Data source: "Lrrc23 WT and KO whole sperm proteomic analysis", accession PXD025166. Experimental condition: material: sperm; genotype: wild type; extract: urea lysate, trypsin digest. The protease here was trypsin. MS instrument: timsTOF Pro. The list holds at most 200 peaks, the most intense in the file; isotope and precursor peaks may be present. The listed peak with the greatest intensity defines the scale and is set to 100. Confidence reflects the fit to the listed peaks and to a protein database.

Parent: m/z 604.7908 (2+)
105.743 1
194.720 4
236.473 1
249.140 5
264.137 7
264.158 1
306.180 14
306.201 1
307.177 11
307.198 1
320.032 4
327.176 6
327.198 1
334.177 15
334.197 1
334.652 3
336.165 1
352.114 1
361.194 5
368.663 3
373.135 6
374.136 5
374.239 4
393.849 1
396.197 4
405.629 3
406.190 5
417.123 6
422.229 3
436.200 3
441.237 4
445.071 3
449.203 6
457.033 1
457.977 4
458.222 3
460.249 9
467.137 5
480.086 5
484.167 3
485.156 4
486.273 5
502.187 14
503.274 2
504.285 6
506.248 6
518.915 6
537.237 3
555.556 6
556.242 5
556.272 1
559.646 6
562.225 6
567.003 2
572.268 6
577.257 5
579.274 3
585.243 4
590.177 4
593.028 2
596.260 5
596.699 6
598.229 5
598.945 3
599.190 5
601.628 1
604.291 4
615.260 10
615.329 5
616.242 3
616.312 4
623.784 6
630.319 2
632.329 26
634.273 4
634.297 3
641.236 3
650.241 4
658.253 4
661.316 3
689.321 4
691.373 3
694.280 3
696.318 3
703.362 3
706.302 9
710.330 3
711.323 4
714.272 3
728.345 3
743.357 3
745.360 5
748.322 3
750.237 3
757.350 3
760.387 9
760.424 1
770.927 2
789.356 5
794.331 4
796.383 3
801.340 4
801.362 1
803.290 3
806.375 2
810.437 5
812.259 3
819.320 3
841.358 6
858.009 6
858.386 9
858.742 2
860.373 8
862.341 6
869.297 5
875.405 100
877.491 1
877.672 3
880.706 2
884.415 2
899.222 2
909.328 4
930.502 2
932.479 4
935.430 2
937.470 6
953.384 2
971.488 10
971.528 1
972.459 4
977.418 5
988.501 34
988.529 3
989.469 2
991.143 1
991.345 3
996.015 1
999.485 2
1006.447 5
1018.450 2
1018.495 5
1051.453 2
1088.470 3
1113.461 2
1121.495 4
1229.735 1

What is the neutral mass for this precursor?
Neutral mass = 2 × (m/z − 1.00728) = 1207.567 Da.

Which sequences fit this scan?
[Carbamidomethyl]-YIDQEELNK
How sure: 85%

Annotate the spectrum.
374.239 = y3, 503.274 = y4, 632.329 = y5, 760.387 = y6, 875.405 = y7, 988.501 = y8, 334.177 = b2, 449.203 = b3, 577.257 = b4, 706.302 = b5, 743.357 = y6-NH3, 858.386 = y7-NH3, 971.488 = y8-NH3, 306.180 = a2, 373.135 = internal DQE

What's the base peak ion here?
The m/z 875.405 peak is y7, meaning the last 7 residues (DQEELNK), charge 1+.

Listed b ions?
b2, b3, b4 and b5.